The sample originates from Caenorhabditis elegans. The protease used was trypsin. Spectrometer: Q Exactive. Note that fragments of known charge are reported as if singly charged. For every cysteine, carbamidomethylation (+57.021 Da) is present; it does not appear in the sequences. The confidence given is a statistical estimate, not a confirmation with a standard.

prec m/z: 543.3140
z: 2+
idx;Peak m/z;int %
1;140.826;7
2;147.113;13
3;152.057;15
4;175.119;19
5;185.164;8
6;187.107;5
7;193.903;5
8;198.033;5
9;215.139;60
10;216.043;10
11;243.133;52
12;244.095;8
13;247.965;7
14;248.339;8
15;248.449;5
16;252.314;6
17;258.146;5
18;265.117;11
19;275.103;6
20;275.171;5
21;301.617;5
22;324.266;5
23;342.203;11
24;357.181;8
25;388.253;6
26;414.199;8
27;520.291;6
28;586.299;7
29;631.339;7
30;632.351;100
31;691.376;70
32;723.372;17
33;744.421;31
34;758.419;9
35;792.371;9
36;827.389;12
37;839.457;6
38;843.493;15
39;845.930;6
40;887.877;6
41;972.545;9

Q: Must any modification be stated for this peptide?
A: No modification to report.

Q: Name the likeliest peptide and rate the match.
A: {"IEVLQDLQK": "99%"}

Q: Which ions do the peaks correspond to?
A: 215.139: a2, 243.133: b2, 744.421: y6, 843.493: y7, 147.113: y1, 342.203: b3, 972.545: y8, 631.339: y5, 388.253: y3, 258.146: y2-NH3, 275.171: y2

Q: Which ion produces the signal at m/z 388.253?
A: The peak at m/z 388.253 belongs to y3, i.e. the last 3 residues (LQK), charge 1+.

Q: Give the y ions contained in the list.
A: y1, y2, y3, y5, y6, y7 and y8.